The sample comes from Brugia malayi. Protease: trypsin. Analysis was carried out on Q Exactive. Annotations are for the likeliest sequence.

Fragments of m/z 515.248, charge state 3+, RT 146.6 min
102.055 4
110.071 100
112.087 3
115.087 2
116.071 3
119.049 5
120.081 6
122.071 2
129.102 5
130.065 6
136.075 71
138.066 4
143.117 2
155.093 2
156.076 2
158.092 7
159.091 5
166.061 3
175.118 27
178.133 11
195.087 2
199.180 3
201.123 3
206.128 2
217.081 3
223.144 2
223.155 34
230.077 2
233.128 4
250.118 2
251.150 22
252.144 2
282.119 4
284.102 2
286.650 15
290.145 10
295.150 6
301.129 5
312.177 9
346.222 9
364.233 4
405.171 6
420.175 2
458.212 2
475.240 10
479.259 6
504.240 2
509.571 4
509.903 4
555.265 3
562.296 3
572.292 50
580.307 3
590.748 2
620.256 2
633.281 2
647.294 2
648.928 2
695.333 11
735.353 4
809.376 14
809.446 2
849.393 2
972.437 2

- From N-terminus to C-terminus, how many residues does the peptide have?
  Length: 12 residues.

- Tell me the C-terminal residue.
  The residue is arginine (R).

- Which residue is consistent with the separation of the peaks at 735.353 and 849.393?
  The difference is 114.040, which corresponds to asparagine (N), residue mass 114.043.

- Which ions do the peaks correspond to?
  175.118 -> y1, 312.177 -> y2, 475.240 -> y3, 572.292 -> y4, 286.650 -> y4^2, 735.353 -> y5, 849.393 -> y6, 590.748 -> y9^2, 647.294 -> y10^2, 251.150 -> b2, 364.233 -> b3, 479.259 -> b4, 580.307 -> b5, 695.333 -> b6, 809.376 -> b7, 972.437 -> b8, 158.092 -> y1-NH3, 295.150 -> y2-NH3, 458.212 -> y3-NH3, 555.265 -> y4-NH3, 346.222 -> b3-H2O, 562.296 -> b5-H2O, 223.155 -> a2, 509.571 -> parent-NH3^3, 217.081 -> DT internal, 230.077 -> DN internal, 301.129 -> YH internal, 110.071 -> immonium H, 112.087 -> immonium R-NH3, 136.075 -> immonium Y, 509.903 -> parent-NH3^3 M+1

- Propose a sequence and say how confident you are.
  HIIDTDNYPYHR - 99%

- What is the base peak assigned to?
  Peak m/z 110.071 -> immonium H: the immonium ion of histidine.

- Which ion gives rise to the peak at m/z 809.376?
  At m/z 809.376: b7, corresponding to the first 7 residues (HIIDTDN), charge 1+.

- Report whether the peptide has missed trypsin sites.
  Missed sites: 0.

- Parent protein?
  C2 domain containing protein (A0A8L7T8T2), residues 585 to 596; it is shared, with other genes numbering 1.